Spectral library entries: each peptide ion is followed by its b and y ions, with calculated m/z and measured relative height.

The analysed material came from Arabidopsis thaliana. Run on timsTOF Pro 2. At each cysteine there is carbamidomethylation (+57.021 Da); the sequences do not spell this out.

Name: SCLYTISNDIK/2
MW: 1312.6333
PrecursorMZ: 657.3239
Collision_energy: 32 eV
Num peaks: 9
248.070 568 b2
361.154 819 b3
524.217 508 b4
576.299 562 y5
625.265 479 b5
689.383 658 y6
790.430 490 y7
953.494 999 y8
1066.578 401 y9

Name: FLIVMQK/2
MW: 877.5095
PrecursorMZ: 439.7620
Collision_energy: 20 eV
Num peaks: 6
261.160 310 b2
406.212 512 y3
505.280 537 y4
618.364 999 y5
731.448 344 y6
732.411 49 b6

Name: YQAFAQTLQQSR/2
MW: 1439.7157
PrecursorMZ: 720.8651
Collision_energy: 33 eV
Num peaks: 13
292.129 782 b2
363.166 776 b3
390.210 908 y3
518.268 678 y4
631.352 824 y5
732.400 999 y6
810.378 510 b7
860.458 789 y7
923.462 370 b8
931.496 664 y8
1051.521 251 b9
1078.564 789 y9
1149.601 664 y10

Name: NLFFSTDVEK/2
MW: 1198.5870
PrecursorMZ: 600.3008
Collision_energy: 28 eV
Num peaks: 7
375.203 477 b3
375.224 999 y3
591.298 581 y5
678.330 477 y6
825.378 231 b7
825.399 343 y7
972.467 171 y8

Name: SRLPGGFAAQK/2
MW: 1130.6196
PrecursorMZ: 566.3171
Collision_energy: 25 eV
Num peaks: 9
346.208 699 y3
357.224 999 b3
417.246 743 y4
715.389 406 b7
775.410 714 y8
786.426 383 b8
857.463 939 b9
888.494 436 y9
985.521 458 b10

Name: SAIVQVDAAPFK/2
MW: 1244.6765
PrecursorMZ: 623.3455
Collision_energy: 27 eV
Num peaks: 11
272.160 496 b3
371.229 602 b4
391.234 823 y3
462.271 656 y4
533.308 633 y5
598.356 694 b6
648.335 999 y6
747.404 732 y7
784.420 625 b8
875.462 701 y8
974.531 648 y9